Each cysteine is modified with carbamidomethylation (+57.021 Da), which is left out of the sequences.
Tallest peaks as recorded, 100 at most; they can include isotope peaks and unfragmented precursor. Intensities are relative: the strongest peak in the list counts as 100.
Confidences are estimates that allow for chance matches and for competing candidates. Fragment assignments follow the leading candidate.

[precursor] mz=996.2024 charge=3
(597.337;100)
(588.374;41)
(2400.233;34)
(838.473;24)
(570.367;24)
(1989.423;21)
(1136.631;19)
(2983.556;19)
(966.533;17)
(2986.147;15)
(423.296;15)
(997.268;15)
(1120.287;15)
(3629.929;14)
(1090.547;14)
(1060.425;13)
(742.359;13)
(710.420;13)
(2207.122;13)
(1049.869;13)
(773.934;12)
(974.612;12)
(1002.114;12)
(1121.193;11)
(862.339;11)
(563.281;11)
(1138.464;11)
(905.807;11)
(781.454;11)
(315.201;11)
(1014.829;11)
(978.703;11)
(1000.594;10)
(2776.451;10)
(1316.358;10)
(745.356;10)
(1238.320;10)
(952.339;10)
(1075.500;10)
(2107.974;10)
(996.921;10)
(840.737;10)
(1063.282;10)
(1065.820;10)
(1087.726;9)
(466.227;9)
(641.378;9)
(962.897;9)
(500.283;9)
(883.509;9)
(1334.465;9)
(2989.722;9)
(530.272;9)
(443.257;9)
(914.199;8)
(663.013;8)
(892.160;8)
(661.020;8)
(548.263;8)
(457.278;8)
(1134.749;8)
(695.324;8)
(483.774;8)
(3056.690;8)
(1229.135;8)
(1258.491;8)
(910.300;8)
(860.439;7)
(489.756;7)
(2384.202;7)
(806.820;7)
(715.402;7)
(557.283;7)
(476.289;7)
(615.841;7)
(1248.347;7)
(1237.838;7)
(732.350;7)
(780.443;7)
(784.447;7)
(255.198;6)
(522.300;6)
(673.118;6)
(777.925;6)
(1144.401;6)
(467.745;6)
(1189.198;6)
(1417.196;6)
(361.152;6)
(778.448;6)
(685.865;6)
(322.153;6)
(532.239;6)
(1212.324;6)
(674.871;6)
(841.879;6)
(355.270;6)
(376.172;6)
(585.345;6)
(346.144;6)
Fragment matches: y3 315.201 | y4 443.257 | y5 500.283 | y6 597.337 | y7 710.420 | y8 781.454 | y9 838.473 | y10 966.533 | y10++ 483.774 | y12 1136.631 | b5 588.374 | b4-H2O 457.278 | b5-H2O 570.367
Suggested sequence: LLFTLPGTPVFSYGDELGLQGALPGQPAK
Posterior probability: 90%
Molecular formula: C140H216N32O40
Calculated monoisotopic mass: 2985.5852 Da
Precursor error: +0.1 ppm
Bond coverage: 10 of 28
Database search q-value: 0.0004
Protein match: Amino acid transporter heavy chain SLC3A2 (Slc3a2, P10852)
Residues: 350-378
Observed mass: 2985.585 Da
Order not shown by the fragments: L1-L5, P6-L17, G18-L19, P27-K29

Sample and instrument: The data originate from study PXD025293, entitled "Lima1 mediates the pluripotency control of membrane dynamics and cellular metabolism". Origin (species): Mus musculus. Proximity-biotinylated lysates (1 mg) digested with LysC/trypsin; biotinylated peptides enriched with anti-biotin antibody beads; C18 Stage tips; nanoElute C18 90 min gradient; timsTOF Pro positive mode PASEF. Sample conditions: treatment: proximity-dependent biotinylation of Lima1 interactors; extract: anti-biotin antibody enrichment of biotinylated peptides. Proteins were cut into peptides with trypsin. The mass spectrometer was timsTOF Pro. Processing: isotope clusters collapsed and converted to charge 1; other peaks left as measured.